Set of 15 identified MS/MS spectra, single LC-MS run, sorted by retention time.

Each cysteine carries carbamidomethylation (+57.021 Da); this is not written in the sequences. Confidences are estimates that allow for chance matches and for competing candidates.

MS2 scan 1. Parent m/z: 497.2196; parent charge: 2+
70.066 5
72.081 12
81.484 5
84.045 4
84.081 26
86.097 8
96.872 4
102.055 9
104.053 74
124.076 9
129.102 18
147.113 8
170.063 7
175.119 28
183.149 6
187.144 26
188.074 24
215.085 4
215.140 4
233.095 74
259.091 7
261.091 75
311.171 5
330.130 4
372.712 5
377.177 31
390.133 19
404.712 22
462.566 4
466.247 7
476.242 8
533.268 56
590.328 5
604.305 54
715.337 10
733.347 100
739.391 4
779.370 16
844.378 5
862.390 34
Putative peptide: MEEAGVSDR
How sure: 99%
Backbone bonds with an ion: 7 of 8
Neutral mass: 992.425 Da
Assigned peaks: 175.119 (y1 +R), 377.177 (y3 +SD), 476.242 (y4 +V), 533.268 (y5 +G), 604.305 (y6 +A), 733.347 (y7 +E), 862.390 (y8 +E), 261.091 (b2 +ME), 390.133 (b3 +E), 715.337 (y7-18), 844.378 (y8-18), 233.095 (a2), 259.091 (int EE), 330.130 (int EEA), 72.081 (V immonium), 84.045 (E-18 immonium), 102.055 (E immonium), 104.053 (M immonium)

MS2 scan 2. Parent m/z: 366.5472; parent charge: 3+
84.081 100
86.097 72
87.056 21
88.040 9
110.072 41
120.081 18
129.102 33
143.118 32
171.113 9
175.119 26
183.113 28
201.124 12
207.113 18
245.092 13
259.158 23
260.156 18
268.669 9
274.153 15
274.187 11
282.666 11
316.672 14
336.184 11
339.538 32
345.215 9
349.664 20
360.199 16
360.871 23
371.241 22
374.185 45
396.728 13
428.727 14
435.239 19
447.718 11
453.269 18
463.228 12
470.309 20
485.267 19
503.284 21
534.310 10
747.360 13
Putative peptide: KINAHVLM[+15.9949]R
How sure: 99%
Backbone bonds with an ion: 6 of 8
Neutral mass: 1096.620 Da
Assigned peaks: 175.119 (y1 +R), 435.239 (y3 +LM[+15.9949]), 534.310 (y4 +V), 336.184 (y5(2+) +H), 428.727 (y7(2+) +NA), 485.267 (y8(2+) +I), 282.666 (b5(2+)), 371.241 (y3-64), 470.309 (y4-64), 396.728 (y7-64(2+)), 453.269 (y8-64(2+)), 274.153 (b5-17(2+)), 345.215 (precursor-64(3+)), 360.871 (precursor-17(3+)), 84.081 (K-17 immonium), 86.097 (L/I immonium), 87.056 (N immonium), 110.072 (H immonium)

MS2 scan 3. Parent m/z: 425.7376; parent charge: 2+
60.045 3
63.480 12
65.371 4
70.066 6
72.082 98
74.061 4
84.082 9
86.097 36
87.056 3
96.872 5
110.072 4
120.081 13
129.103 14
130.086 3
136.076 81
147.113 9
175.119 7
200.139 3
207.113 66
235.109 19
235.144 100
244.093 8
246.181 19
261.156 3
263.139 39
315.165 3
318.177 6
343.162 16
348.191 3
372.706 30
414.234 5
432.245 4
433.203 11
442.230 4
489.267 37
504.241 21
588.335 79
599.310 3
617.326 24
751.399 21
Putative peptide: VYVGGEVK
How sure: 99%
Backbone bonds with an ion: 6 of 7
Neutral mass: 849.461 Da
Assigned peaks: 147.113 (y1 +K), 246.181 (y2 +V), 432.245 (y4 +GE), 489.267 (y5 +G), 588.335 (y6 +V), 751.399 (y7 +Y), 263.139 (b2 +VY), 129.103 (y1-18), 130.086 (y1-17), 414.234 (y4-18), 235.144 (a2), 244.093 (int GGE), 343.162 (int VGGE), 72.082 (V immonium), 84.082 (K-17 immonium), 136.076 (Y immonium)
Probably mixed in: SFIADGNK, charge 2, m/z 426.22; its peaks: 235.109 (b2), 261.156 (y2), 318.177 (y3), 348.191 (b3), 433.203 (y4), 504.241 (y5), 617.326 (y6)

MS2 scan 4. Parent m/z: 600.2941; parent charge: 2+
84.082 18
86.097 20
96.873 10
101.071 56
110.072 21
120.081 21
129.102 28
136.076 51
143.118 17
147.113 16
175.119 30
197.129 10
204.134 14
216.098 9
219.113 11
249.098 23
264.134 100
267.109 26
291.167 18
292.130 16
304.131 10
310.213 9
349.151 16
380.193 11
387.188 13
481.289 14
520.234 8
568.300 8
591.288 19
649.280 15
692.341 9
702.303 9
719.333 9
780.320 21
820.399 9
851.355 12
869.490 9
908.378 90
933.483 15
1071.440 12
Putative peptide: EHLQAM[+15.9949]DALR
How sure: 90%
Backbone bonds with an ion: 4 of 9
Neutral mass: 1198.574 Da
Assigned peaks: 175.119 (y1 +R), 692.341 (y6), 820.399 (y7 +Q), 933.483 (y8 +L), 267.109 (b2 +EH), 380.193 (b3 +L), 869.490 (y8-64), 249.098 (b2-18), 568.300 (precursor-64(2+)), 591.288 (precursor-18(2+)), 86.097 (L/I immonium), 101.071 (Q immonium), 110.072 (H immonium)

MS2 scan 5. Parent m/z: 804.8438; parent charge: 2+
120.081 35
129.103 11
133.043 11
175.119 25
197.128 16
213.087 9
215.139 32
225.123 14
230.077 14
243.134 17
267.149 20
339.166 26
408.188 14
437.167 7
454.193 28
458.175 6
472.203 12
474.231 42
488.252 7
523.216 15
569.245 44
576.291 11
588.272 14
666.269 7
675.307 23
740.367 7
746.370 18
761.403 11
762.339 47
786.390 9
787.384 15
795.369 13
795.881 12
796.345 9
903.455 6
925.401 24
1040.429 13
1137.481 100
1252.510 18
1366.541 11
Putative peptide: ELNDPDYSSNPSDR
How sure: 99%
Backbone bonds with an ion: 10 of 13
Neutral mass: 1607.673 Da
Assigned peaks: 175.119 (y1 +R), 474.231 (y4 +PSD), 588.272 (y5 +N), 675.307 (y6 +S), 762.339 (y7 +S), 925.401 (y8 +Y), 1040.429 (y9 +D), 1137.481 (y10 +P), 569.245 (y10(2+)), 1252.510 (y11 +D), 1366.541 (y12 +N), 243.134 (b2 +EL), 472.203 (b4 +ND), 225.123 (b2-18), 339.166 (b3-18), 454.193 (b4-18), 666.269 (b6-18), 215.139 (a2), 213.087 (int DP), 230.077 (int ND)

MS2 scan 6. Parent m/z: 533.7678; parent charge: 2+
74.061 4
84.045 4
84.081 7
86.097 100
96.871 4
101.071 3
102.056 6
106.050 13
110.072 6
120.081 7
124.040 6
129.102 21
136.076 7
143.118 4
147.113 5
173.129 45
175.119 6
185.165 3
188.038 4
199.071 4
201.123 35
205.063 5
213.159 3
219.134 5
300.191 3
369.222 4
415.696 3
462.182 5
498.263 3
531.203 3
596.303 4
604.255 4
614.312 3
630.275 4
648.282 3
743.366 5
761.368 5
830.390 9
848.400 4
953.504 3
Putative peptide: TVVSSSAESLS
How sure: 99%
Backbone bonds with an ion: 5 of 10
Neutral mass: 1065.521 Da
Assigned peaks: 106.050 (y1 +S), 219.134 (y2 +L), 201.123 (b2 +TV), 300.191 (b3 +V), 761.368 (b8), 848.400 (b9 +S), 614.312 (b7-18), 830.390 (b9-18), 74.061 (a1), 173.129 (a2), 84.045 (E-18 immonium), 86.097 (L/I immonium), 102.056 (E immonium)

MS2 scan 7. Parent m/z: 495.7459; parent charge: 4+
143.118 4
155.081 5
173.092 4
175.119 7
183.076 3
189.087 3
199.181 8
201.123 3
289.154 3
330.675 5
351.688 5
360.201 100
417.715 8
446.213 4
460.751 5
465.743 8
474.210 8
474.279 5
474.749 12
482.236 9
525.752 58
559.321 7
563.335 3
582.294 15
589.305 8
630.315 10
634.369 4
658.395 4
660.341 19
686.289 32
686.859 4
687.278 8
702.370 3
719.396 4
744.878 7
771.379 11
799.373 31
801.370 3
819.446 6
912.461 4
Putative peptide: EAGPHPDILSEDPAGYRR
How sure: 90%
Backbone bonds with an ion: 7 of 17
Neutral mass: 1978.954 Da
Assigned peaks: 175.119 (y1 +R), 719.396 (y6), 360.201 (y6(2+)), 417.715 (y7(2+) +D), 482.236 (y8(2+) +E), 525.752 (y9(2+) +S), 582.294 (y10(2+) +L), 744.878 (y13(2+) +PDI), 702.370 (y6-17), 351.688 (y6-17(2+)), 183.076 (b2-18), 474.210 (b5-18), 686.289 (b7-18), 799.373 (b8-18), 912.461 (b9-18), 173.092 (a2), 155.081 (int GP), 201.123 (int LS)

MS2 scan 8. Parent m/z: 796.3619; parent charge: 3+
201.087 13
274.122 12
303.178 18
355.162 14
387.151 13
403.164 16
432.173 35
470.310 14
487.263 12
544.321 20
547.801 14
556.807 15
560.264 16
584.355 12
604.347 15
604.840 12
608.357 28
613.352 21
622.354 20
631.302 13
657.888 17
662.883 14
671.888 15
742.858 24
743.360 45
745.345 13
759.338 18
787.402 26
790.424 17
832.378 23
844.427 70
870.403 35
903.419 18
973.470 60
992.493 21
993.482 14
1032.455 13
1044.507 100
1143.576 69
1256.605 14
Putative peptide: AMAEPEQLPSSDVEASNAKPSND
How sure: 90%
Backbone bonds with an ion: 10 of 22
Neutral mass: 2386.064 Da
Assigned peaks: 432.173 (y4), 560.264 (y5 +K), 631.302 (y6 +A), 745.345 (y7 +N), 832.378 (y8 +S), 903.419 (y9 +A), 1032.455 (y10 +E), 759.338 (y15(2+)), 274.122 (b3 +AMA), 403.164 (b4 +E), 870.403 (b8), 355.162 (int PEQ), 387.151 (int PSSD)
Probably mixed in: RVTINKDTTTIVAEGNEAAVGAR, charge 3, m/z 796.10; its peaks: 303.178 (y3), 470.310 (b4), 544.321 (y6), 787.402 (y8), 844.427 (y9), 973.470 (y10), 1044.507 (y11), 1143.576 (y12)

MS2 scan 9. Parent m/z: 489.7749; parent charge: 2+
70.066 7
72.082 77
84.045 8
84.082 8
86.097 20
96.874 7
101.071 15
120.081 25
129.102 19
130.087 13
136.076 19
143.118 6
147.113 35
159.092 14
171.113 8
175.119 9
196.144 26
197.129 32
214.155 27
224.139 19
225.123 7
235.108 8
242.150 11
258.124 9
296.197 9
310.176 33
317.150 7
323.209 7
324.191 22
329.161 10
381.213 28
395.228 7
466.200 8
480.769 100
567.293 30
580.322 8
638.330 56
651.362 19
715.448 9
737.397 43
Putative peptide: QLVAWAYK
How sure: 99%
Backbone bonds with an ion: 6 of 7
Neutral mass: 977.535 Da
Assigned peaks: 147.113 (y1 +K), 310.176 (y2 +Y), 381.213 (y3 +A), 567.293 (y4 +W), 638.330 (y5 +A), 737.397 (y6 +V), 242.150 (b2 +QL), 129.102 (y1-18), 130.087 (y1-17), 224.139 (b2-18), 225.123 (b2-17), 323.209 (b3-18), 324.191 (b3-17), 395.228 (b4-17), 580.322 (b5-18), 651.362 (b6-18), 101.071 (a1), 214.155 (a2), 480.769 (precursor-18(2+)), 143.118 (int VA-28), 171.113 (int VA), 235.108 (int AY), 258.124 (int AW), 329.161 (int AWA), 72.082 (V immonium), 84.045 (Q-17 immonium), 84.082 (K-17 immonium), 86.097 (L/I immonium), 136.076 (Y immonium), 159.092 (W immonium)

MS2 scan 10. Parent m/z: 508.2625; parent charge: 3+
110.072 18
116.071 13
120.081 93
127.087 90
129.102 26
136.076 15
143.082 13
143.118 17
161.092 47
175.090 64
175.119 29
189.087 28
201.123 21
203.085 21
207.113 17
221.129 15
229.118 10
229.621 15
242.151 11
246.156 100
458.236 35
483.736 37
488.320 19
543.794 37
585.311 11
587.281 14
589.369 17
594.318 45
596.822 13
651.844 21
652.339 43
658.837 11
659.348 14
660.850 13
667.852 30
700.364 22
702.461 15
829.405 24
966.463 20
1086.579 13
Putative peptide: AMQLIHELEPDAR
How sure: 99%
Backbone bonds with an ion: 9 of 12
Neutral mass: 1521.766 Da
Assigned peaks: 175.119 (y1 +R), 246.156 (y2 +A), 458.236 (y4 +PD), 229.621 (y4(2+)), 587.281 (y5 +E), 700.364 (y6 +L), 829.405 (y7 +E), 966.463 (y8 +H), 483.736 (y8(2+)), 596.822 (y10(2+) +LI), 660.850 (y11(2+) +Q), 203.085 (b2 +AM), 651.844 (y11-18(2+)), 652.339 (y11-17(2+)), 175.090 (a2), 242.151 (int QL), 110.072 (H immonium)

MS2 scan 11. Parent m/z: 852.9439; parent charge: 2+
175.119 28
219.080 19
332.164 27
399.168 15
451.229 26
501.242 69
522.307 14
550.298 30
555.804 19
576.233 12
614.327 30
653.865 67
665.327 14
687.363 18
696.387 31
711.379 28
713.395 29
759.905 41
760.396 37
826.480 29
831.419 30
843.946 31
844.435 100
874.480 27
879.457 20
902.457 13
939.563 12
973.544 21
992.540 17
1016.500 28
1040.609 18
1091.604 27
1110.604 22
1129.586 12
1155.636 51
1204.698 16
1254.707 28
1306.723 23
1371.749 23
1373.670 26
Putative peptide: WPDPVHVNITGGGVTR
How sure: 90%
Backbone bonds with an ion: 7 of 15
Neutral mass: 1703.873 Da
Assigned peaks: 175.119 (y1 +R), 874.480 (y9), 973.544 (y10 +V), 1110.604 (y11 +H), 555.804 (y11(2+)), 1306.723 (y13 +PV), 653.865 (y13(2+)), 711.379 (y14(2+) +D), 759.905 (y15(2+) +P), 399.168 (b3 +WPD), 831.419 (b7), 843.946 (precursor-18(2+)), 844.435 (precursor-17(2+))
Probably mixed in: LAEHVDTLIVIPNDR, charge 2, m/z 852.97; its peaks: 451.229 (b4), 501.242 (y4), 550.298 (b5), 614.327 (y5), 665.327 (b6), 713.395 (y6), 826.480 (y7), 879.457 (b8), 939.563 (y8), 992.540 (b9), 1040.609 (y9), 1091.604 (b10), 1155.636 (y10), 1204.698 (b11), 1254.707 (y11)

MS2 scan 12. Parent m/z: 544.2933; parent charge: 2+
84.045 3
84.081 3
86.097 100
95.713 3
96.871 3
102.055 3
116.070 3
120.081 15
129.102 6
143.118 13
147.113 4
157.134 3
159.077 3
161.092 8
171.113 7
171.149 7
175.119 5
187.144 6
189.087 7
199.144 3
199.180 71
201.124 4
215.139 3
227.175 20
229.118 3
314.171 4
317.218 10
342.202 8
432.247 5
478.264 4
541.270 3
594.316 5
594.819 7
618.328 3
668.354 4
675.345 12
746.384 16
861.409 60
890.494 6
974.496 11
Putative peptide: LLDAGWDGLK
How sure: 99%
Backbone bonds with an ion: 8 of 9
Neutral mass: 1086.572 Da
Assigned peaks: 147.113 (y1 +K), 317.218 (y3 +GL), 432.247 (y4 +D), 618.328 (y5 +W), 675.345 (y6 +G), 746.384 (y7 +A), 861.409 (y8 +D), 974.496 (y9 +L), 227.175 (b2 +LL), 342.202 (b3 +D), 129.102 (y1-18), 199.180 (a2), 143.118 (int GL-28), 171.113 (int GL), 201.124 (int LD-28), 229.118 (int LD), 84.081 (K-17 immonium), 86.097 (L/I immonium)

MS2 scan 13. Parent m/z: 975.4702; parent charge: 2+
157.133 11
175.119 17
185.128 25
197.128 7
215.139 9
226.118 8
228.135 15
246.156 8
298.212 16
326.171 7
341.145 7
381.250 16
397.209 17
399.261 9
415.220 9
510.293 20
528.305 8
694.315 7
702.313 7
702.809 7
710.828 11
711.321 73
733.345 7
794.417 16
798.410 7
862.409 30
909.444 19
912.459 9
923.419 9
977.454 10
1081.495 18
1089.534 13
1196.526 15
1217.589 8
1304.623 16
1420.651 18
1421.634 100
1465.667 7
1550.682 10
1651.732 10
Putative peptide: LNVDGFSQINPASM[+15.9949]GEVR
How sure: 90%
Backbone bonds with an ion: 7 of 17
Neutral mass: 1948.926 Da
Assigned peaks: 175.119 (y1 +R), 694.315 (y6), 862.409 (y8 +PA), 1089.534 (y10 +IN), 1217.589 (y11 +Q), 1304.623 (y12 +S), 228.135 (b2 +LN), 733.345 (b7), 798.410 (y8-64)

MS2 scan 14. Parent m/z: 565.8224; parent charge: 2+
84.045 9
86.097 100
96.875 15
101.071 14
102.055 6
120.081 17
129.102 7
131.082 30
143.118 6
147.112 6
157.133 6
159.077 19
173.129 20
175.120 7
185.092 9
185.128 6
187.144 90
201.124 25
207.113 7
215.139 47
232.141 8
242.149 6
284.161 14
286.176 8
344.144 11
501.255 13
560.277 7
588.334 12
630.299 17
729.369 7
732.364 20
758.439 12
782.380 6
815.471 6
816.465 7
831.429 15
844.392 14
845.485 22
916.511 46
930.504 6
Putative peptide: TLASGIADALAK
How sure: 90%
Backbone bonds with an ion: 6 of 11
Neutral mass: 1129.630 Da
Assigned peaks: 147.112 (y1 +K), 588.334 (y6), 758.439 (y8 +GI), 916.511 (y10 +AS), 215.139 (b2 +TL), 286.176 (b3 +A), 729.369 (b8), 129.102 (y1-18), 201.124 (y2-17), 187.144 (a2), 131.082 (int AS-28), 157.133 (int LA-28), 159.077 (int AS), 185.128 (int LA), 242.149 (int GIA), 86.097 (L/I immonium)

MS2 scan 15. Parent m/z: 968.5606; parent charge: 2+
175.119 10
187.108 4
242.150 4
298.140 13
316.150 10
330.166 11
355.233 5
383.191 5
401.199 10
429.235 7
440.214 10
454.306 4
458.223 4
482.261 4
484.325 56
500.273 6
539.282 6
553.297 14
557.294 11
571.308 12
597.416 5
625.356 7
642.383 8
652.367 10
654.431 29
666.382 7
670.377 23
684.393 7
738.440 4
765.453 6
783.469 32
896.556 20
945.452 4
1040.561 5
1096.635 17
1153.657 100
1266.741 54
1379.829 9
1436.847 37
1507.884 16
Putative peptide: VSELAGLLGEAIEGLPLVR
How sure: 99%
Backbone bonds with an ion: 13 of 18
Neutral mass: 1935.107 Da
Assigned peaks: 175.119 (y1 +R), 484.325 (y4 +PLV), 654.431 (y6 +GL), 896.556 (y8 +IE), 1096.635 (y10 +EA), 1266.741 (y12 +LG), 1379.829 (y13 +L), 1436.847 (y14 +G), 1507.884 (y15 +A), 187.108 (b2 +VS), 316.150 (b3 +E), 429.235 (b4 +L), 500.273 (b5 +A), 557.294 (b6 +G), 670.377 (b7 +L), 783.469 (b8 +L), 1040.561 (b11 +GEA), 1153.657 (b12 +I), 625.356 (y12-17(2+)), 298.140 (b3-18), 482.261 (b5-18), 539.282 (b6-18), 652.367 (b7-18), 765.453 (b8-18), 642.383 (a7), 242.150 (int LAG), 330.166 (int SEL), 355.233 (int LAGL)

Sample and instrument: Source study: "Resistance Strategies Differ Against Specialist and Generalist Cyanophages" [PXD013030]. Sample details: organism: Synechococcus; treatment: cyanophage infection. Enzyme used for proteolysis: trypsin. Fragmentation: HCD; instrument: Q Exactive.